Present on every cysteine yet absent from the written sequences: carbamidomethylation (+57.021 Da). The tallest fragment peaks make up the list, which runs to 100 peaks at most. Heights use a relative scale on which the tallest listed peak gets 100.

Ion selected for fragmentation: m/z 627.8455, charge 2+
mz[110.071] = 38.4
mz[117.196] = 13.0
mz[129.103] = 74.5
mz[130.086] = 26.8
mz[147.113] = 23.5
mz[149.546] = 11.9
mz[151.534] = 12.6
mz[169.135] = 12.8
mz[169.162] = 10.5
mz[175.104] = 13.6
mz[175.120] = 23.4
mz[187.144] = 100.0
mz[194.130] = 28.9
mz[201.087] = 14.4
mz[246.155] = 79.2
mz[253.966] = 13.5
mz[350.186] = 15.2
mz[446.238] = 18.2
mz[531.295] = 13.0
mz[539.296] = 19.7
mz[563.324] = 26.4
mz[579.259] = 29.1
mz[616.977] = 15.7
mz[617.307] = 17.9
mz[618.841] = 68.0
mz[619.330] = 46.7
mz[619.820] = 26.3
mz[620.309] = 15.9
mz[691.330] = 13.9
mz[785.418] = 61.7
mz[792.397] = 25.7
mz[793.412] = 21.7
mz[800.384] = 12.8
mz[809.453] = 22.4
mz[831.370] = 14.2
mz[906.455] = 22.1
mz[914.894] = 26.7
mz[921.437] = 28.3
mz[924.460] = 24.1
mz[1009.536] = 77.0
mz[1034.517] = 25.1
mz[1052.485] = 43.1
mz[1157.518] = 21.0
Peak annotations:
175.120  y1
246.155  y2
446.238  y4
785.418  y7
563.324  y10^2+
201.087  b2
809.453  b7
1009.536  b9
618.841  precursor-18^2+
619.330  precursor-17^2+
Plausible peptides:
- EALRPLEAEAR, 0.99
Molecular formula: C53H91N17O18 | Theoretical neutral mass: 1253.6728 Da | Explained intensity: 35% | Bond coverage: 6 of 10 | Protein: Syncoilin (Sync, Q9EPM5) | Protein positions: 362-372 | Organism: Mus musculus
Probable co-eluting peptide: TTMETACALEK, 2+, precursor 627.79. Ions: y1 147.113, y5 620.309, y7 792.397, y8 921.437, y9 1052.485

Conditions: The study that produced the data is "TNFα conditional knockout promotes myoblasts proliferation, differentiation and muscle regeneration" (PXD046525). The sample was sourced from Mus musculus. Experimental condition: material: primary myoblasts; genotype: floxed control (Tnf flox); time: 2 days differentiation; extract: cytoplasmic protein fraction. The digestion used trypsin. Instrument = Orbitrap Exploris 480; fragmentation = HCD.